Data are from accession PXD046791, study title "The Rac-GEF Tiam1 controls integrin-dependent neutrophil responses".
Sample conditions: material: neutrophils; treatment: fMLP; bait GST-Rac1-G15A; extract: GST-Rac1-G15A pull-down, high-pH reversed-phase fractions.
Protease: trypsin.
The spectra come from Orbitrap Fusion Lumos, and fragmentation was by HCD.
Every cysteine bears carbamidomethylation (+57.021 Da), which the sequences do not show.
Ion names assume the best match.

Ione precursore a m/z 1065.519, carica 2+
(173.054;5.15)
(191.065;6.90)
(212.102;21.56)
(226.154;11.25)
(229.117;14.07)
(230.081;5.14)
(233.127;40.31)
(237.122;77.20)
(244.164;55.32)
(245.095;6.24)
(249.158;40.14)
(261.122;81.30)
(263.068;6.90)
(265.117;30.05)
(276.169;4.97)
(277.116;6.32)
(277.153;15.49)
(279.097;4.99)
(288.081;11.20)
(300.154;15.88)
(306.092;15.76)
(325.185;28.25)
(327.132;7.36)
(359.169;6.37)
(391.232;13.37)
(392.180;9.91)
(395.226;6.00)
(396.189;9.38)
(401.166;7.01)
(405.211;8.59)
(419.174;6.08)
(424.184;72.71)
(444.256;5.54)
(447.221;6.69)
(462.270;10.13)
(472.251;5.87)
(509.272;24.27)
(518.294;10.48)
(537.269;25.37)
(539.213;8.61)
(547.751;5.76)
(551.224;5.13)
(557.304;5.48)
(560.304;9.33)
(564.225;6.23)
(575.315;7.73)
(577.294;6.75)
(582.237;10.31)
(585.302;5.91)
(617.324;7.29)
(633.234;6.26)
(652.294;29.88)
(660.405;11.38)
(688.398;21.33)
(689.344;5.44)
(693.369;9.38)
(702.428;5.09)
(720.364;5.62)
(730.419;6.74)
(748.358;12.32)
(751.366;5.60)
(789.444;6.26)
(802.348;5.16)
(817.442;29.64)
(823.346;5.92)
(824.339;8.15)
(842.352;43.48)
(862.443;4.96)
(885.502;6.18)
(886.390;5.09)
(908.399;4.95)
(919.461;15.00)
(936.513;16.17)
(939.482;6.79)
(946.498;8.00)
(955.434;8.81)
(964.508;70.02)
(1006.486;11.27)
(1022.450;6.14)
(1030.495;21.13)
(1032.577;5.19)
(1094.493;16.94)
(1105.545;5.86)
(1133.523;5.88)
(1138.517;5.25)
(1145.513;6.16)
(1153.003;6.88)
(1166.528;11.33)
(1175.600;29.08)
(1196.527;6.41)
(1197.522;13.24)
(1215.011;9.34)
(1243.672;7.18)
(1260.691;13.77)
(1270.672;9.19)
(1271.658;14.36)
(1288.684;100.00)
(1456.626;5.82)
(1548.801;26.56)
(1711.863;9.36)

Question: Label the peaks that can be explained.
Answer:
173.054 y2-H2O
191.065 y2
276.169 b2
288.081 y3-H2O
300.154 int(ELG)
306.092 y3
325.185 int(PNL)
359.169 int(FPN)
392.180 int(YID)
401.166 y4-H2O
405.211 b3
419.174 y4
424.184 int(PYY)
447.221 int(FELG)
472.251 int(FPNL)
518.294 b4
537.269 int(LPYY)
557.304 b5-H2O
564.225 y5-H2O
575.315 b5
582.237 y5
585.302 int(PNLPY)
652.294 int(PYYID)
660.405 a6
688.398 b6
693.369 b12^2+
748.358 int(PNLPYY)
789.444 a7
817.442 b7
824.339 y7-H2O
842.352 y7
936.513 a8
946.498 b8-H2O
955.434 y8
964.508 b8
1166.528 y10
1175.600 b10
1260.691 a11
1270.672 b11-H2O
1271.658 b11-NH3
1288.684 b11
1548.801 b13
1711.863 b14

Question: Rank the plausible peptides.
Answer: KFELGLEFPNLPYYIDGD
Estimated probability: 0.99

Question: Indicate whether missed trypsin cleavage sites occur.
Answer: 1 left uncut: after K1.

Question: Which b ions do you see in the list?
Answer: b2, b3, b4, b5, b6, b7, b8, b10, b11, b12, b13 and b14.

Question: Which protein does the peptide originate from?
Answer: Glutathione S-transferase class-mu 26 kDa isozyme (P08515, Schistosoma japonicum), residues 45 to 62.